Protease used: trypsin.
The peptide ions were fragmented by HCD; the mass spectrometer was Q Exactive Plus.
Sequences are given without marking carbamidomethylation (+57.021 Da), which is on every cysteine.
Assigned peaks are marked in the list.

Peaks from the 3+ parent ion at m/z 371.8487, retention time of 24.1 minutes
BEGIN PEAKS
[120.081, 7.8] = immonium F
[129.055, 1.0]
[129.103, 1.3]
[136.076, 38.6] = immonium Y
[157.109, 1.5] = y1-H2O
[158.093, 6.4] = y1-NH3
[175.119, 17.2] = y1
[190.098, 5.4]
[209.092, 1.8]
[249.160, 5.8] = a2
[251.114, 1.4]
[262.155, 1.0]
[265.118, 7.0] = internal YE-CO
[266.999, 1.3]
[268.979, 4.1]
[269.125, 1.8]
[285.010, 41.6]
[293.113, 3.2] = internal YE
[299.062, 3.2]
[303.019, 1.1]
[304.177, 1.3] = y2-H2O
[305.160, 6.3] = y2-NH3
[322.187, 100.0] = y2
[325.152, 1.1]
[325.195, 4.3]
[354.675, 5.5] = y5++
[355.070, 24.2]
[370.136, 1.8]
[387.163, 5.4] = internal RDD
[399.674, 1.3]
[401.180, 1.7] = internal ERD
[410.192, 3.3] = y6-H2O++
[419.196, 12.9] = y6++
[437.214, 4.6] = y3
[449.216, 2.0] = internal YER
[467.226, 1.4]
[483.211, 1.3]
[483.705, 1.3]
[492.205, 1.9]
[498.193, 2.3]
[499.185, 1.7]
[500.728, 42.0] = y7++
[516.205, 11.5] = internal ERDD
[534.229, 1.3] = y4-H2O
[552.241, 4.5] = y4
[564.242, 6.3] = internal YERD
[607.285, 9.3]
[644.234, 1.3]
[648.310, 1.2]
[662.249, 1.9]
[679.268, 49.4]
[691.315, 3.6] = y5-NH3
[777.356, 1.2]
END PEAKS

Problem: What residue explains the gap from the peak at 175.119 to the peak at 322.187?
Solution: Taking the difference yields 147.068, in agreement with phenylalanine (F), residue mass 147.068.

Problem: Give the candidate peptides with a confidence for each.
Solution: IYERDDFR
Reliability: 0.99